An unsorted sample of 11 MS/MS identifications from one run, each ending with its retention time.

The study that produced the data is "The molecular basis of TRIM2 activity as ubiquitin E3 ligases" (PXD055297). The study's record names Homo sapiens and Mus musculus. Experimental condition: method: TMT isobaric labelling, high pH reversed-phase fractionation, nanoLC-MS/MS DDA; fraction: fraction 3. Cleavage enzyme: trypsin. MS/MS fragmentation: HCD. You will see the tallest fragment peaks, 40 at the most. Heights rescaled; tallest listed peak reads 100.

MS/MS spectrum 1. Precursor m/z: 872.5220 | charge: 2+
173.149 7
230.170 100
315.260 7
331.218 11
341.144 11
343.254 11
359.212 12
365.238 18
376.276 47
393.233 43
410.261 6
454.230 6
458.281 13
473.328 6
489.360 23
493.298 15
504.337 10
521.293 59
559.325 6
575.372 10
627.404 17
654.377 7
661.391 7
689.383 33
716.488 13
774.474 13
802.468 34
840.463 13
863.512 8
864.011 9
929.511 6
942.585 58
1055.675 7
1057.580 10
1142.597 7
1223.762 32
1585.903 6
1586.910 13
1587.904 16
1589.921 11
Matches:
- [+229.1629]-YQPALPENILK[+229.1629], 0.99
Labelled peaks:
230.170: cleaved tag
341.144: PEN internal
365.238: a1
376.276: y1
393.233: b1
454.230: LPEN internal
489.360: y2
493.298: a2
521.293: b2
661.391: a4
689.383: b4
716.488: y4
774.474: a5
802.468: b5
863.512: prec-H2O(2+)
864.011: prec-NH3(2+)
942.585: y6
1055.675: y7
1142.597: b8
1223.762: y9
Elution time: 73.2 minutes

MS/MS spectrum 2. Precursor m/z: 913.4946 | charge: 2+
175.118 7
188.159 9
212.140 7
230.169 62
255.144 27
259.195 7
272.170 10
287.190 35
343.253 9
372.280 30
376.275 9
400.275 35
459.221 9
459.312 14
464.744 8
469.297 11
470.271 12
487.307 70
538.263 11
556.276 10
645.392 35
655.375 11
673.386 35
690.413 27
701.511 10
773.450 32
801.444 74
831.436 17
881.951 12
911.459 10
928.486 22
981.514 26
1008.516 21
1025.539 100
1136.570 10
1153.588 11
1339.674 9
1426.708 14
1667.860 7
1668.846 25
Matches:
- [+229.1629]-GLSWQPPPYTPTPR, 0.99
Labelled peaks:
175.118: y1
230.169: cleaved tag
255.144: y2-NH3
259.195: a1
272.170: y2
287.190: b1
372.280: a2
400.275: b2
459.221: PPYT internal
459.312: a3
464.744: y8(2+)
469.297: b3-H2O
470.271: y4
487.307: b3
556.276: PPPYT internal
645.392: a4
655.375: b4-H2O
673.386: b4
773.450: a5
801.444: b5
831.436: y7
911.459: y8-NH3
928.486: y8
1008.516: y9-NH3
1025.539: y9
1136.570: y10-NH3
1153.588: y10
1339.674: y11
1426.708: y12
Elution time: 65.1 minutes

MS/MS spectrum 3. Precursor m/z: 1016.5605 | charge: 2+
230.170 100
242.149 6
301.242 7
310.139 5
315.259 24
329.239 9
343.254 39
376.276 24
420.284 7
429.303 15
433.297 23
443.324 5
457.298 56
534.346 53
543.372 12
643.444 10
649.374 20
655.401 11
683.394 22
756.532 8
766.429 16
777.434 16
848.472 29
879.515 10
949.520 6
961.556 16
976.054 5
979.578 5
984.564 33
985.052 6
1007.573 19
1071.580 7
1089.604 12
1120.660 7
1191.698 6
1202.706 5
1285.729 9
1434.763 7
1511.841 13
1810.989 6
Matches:
- [+229.1629]-LNPEM[+15.9949]LQIAQDTGK[+229.1629], 0.99
Labelled peaks:
230.170: cleaved tag
242.149: LQ internal
315.259: a1
343.254: b1
376.276: y1
429.303: a2
433.297: y2
457.298: b2
534.346: y3
649.374: y4
655.401: a4
683.394: b4
766.429: b5-CH4SO
777.434: y5
848.472: y6
879.515: b6-CH4SO
961.556: y7
984.564: prec-CH4SO(2+)
1007.573: prec-H2O(2+)
1071.580: b7
1089.604: y8
1120.660: b8-CH4SO
1191.698: b9-CH4SO
1202.706: y9
1285.729: y10-CH4SO
Elution time: 63.5 minutes

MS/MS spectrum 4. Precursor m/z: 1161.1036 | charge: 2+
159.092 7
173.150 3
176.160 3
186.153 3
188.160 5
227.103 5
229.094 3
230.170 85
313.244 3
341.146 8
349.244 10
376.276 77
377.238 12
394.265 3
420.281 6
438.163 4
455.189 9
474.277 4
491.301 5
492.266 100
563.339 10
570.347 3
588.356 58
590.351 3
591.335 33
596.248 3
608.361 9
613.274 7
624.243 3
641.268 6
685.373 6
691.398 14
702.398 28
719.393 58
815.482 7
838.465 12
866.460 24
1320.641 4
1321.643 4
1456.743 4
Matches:
- [+229.1629]-FDVQFPENNWINPDK[+229.1629], 0.99
Labelled peaks:
159.092: W immonium
227.103: PE internal
229.094: NN internal
230.170: cleaved tag
341.146: PEN internal
349.244: a1
376.276: y1
377.238: b1
455.189: PENN internal
474.277: y2-NH3
491.301: y2
492.266: b2
563.339: a3
570.347: y3-H2O
588.356: y3
591.335: b3
641.268: PENNW internal
685.373: y4-NH3
691.398: a4
702.398: y4
719.393: b4
815.482: y5
838.465: a5
866.460: b5
1320.641: b9
1321.643: b9 iso1
Elution time: 86.0 minutes

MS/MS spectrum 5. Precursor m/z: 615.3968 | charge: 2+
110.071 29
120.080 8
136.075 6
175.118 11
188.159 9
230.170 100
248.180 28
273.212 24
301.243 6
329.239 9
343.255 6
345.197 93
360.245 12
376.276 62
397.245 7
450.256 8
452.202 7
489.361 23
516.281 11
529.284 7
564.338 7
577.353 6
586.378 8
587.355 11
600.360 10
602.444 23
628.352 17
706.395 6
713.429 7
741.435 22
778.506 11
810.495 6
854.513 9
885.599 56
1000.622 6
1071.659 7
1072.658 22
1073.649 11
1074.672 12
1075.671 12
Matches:
- [+229.1629]-DPSVLIK[+229.1629], 0.99
Labelled peaks:
230.170: cleaved tag
345.197: b1
376.276: y1
397.245: PSVL internal
489.361: y2
529.284: b3
600.360: a4
602.444: y3
628.352: b4
741.435: b5
854.513: b6
885.599: y6
Elution time: 55.9 minutes

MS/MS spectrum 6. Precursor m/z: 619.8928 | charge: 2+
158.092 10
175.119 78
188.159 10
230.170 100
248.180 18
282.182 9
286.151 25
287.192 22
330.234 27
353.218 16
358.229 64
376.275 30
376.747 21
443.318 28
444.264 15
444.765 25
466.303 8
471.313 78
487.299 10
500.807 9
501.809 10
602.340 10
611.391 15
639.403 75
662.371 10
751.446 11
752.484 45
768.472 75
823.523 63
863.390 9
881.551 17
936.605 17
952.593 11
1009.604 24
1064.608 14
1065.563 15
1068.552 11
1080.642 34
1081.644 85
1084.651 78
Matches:
- [+229.1629]-GALPALALQR, 0.99
Labelled peaks:
158.092: y1-NH3
175.119: y1
230.170: cleaved tag
282.182: ALP internal
286.151: y2-NH3
287.192: b1
330.234: a2
353.218: ALPA internal
358.229: b2
443.318: a3
466.303: PALAL internal
471.313: b3
487.299: y4
639.403: b5
751.446: y7-NH3
752.484: b6
768.472: y7
823.523: b7
881.551: y8
936.605: b8
952.593: y9
Elution time: 60.3 minutes

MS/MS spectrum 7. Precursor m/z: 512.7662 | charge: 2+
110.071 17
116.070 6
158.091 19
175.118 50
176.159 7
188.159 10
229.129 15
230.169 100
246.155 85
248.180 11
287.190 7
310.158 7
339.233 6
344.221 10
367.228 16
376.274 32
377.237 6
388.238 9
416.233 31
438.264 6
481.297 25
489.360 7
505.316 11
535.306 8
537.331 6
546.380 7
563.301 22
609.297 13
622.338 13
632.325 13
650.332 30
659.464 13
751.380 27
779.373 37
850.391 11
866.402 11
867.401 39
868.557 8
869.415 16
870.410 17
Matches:
- [+229.1629]-EGSFEAR, 0.85
- other, 0.15
Labelled peaks:
158.091: y1-NH3
175.118: y1
229.129: y2-NH3
230.169: cleaved tag
246.155: y2
388.238: a2
416.233: b2
609.297: y5
622.338: a4
632.325: b4-H2O
650.332: b4
751.380: a5
779.373: b5
Elution time: 20.4 minutes

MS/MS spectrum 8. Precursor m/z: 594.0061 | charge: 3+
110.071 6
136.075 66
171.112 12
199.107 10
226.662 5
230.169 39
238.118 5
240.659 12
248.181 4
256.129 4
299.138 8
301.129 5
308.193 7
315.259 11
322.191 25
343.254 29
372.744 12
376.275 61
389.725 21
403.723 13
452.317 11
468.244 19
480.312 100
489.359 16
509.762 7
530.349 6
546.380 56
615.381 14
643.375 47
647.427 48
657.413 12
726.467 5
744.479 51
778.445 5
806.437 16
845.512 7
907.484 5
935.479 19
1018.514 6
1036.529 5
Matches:
- [+229.1629]-LHYYETPTGIK[+229.1629], 0.99
Labelled peaks:
110.071: H immonium
136.075: Y immonium
171.112: GI internal
199.107: TP internal
230.169: cleaved tag
238.118: PTG-H2O internal
240.659: b2(2+)
256.129: PTG internal
301.129: HY internal
315.259: a1
322.191: b3(2+)
343.254: b1
372.744: y5(2+)
376.275: y1
403.723: b4(2+)
452.317: a2
468.244: b5(2+)
480.312: b2
489.359: y2
509.762: b6-H2O(2+)
546.380: y3
615.381: a3
643.375: b3
647.427: y4
726.467: y5-H2O
744.479: y5
778.445: a4
806.437: b4
907.484: a5
935.479: b5
1018.514: b6-H2O
1036.529: b6
Elution time: 50.7 minutes

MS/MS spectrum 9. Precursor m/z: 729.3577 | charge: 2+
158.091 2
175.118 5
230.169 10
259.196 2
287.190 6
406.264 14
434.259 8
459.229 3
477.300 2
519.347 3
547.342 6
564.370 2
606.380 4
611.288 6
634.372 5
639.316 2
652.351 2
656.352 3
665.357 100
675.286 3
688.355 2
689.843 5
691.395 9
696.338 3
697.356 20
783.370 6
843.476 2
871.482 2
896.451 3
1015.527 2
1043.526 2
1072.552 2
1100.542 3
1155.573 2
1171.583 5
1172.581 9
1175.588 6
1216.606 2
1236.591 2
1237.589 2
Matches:
- [+229.1629]-GFLSGPM[+15.9949]GSGM[+15.9949]R, 0.99
Labelled peaks:
158.091: y1-NH3
175.118: y1
230.169: cleaved tag
259.196: a1
287.190: b1
406.264: a2
434.259: b2
459.229: y5-CH4SO
519.347: a3
547.342: b3
606.380: a4
634.372: b4
691.395: b5
697.356: prec-CH4SO(2+)
871.482: b7-CH4SO
1072.552: b10-CH4SO
Elution time: 40.4 minutes

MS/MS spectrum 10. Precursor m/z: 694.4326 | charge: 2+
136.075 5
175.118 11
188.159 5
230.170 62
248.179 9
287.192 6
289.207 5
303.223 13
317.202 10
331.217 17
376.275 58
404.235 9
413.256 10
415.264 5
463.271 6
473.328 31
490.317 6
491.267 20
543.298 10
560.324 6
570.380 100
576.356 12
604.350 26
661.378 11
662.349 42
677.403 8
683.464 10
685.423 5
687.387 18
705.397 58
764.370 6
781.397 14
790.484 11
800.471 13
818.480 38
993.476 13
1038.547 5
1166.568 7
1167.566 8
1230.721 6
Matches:
- [+229.1629]-SSSLTLPPK[+229.1629], 0.99
Labelled peaks:
230.170: cleaved tag
289.207: a1
317.202: b1
376.275: y1
404.235: b2
463.271: a3
473.328: y2
491.267: b3
570.380: y3
576.356: a4
604.350: b4
677.403: a5
683.464: y4
685.423: prec-H2O(2+)
687.387: b5-H2O
705.397: b5
790.484: a6
800.471: b6-H2O
818.480: b6
Elution time: 50.8 minutes

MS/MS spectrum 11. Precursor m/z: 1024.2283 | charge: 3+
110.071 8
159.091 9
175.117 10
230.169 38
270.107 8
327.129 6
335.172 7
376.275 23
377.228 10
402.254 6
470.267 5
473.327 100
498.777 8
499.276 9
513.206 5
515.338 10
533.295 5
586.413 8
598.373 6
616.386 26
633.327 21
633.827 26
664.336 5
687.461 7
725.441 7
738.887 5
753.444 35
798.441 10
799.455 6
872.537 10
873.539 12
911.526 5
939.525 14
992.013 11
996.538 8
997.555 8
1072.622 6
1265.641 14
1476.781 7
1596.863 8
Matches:
- [+229.1629]-ATLTHWGPGDPLPGPTQGSVGQTIPK[+229.1629], 0.99
Labelled peaks:
110.071: H immonium
159.091: W immonium
230.169: cleaved tag
270.107: PGD internal
327.129: GPGD internal
376.275: y1
377.228: b5(2+)
402.254: b2
470.267: b6(2+)
473.327: y2
498.777: b7(2+)
499.276: b7(2+) iso1
515.338: b3
586.413: y3
598.373: b4-H2O
616.386: b4
633.327: b10(2+)
633.827: b10(2+) iso1
687.461: y4
753.444: b5
798.441: y14(2+)
872.537: y6
911.526: a6
939.525: b6
996.538: b7
1265.641: b10
Elution time: 70.5 minutes